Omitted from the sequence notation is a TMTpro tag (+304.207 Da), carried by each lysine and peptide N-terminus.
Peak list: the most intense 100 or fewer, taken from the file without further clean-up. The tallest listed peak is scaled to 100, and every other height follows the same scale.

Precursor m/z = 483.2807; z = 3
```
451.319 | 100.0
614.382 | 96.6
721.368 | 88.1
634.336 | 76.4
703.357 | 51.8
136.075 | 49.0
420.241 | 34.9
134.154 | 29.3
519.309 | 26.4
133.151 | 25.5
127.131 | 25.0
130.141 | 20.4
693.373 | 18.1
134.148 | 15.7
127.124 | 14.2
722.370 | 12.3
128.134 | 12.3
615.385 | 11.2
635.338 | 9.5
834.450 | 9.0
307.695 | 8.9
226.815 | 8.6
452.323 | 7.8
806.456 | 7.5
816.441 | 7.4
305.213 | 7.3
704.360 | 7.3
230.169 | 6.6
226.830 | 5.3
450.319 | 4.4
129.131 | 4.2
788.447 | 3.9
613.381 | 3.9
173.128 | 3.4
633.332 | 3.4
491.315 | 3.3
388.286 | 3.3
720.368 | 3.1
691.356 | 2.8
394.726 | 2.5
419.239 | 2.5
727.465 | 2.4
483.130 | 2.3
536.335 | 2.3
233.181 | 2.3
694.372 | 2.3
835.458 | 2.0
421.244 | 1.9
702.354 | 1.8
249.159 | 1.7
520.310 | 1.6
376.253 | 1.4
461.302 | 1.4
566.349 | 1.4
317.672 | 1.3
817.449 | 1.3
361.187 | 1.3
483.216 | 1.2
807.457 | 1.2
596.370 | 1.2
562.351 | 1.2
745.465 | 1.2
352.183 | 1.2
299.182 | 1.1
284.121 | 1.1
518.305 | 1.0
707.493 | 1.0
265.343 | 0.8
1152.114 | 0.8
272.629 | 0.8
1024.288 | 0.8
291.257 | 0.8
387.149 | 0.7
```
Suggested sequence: DVDSIYK
Chance of being right: 99%
Backbone bonds with an ion: 6 of 6
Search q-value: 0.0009
Peak identities:
- tag reporter, 127.124
- tag reporter, 127.131
- tag reporter, 128.134
- tag reporter, 129.131
- tag reporter, 130.141
- tag reporter, 133.151
- tag reporter, 134.148
- tag reporter, 134.154
- imm Y, 136.075
- y2-NH3++, 299.182
- whole tag, 305.213
- y2++, 307.695
- b1, 420.241
- b1 isotope, 421.244
- y1, 451.319
- y1 isotope, 452.323
- a2, 491.315
- b2, 519.309
- b2 isotope, 520.310
- y2-H2O, 596.370
- y2, 614.382
- y2 isotope, 615.385
- b3, 634.336
- b3 isotope, 635.338
- a4, 693.373
- a4 isotope, 694.372
- b4-H2O, 703.357
- b4-H2O isotope, 704.360
- b4, 721.368
- b4 isotope, 722.370
- y3, 727.465
- a5, 806.456
- a5 isotope, 807.457
- b5-H2O, 816.441
- b5-H2O isotope, 817.449
- b5, 834.450
- b5 isotope, 835.458

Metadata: The enzyme used for digestion was trypsin. The instrument was Orbitrap Fusion Lumos.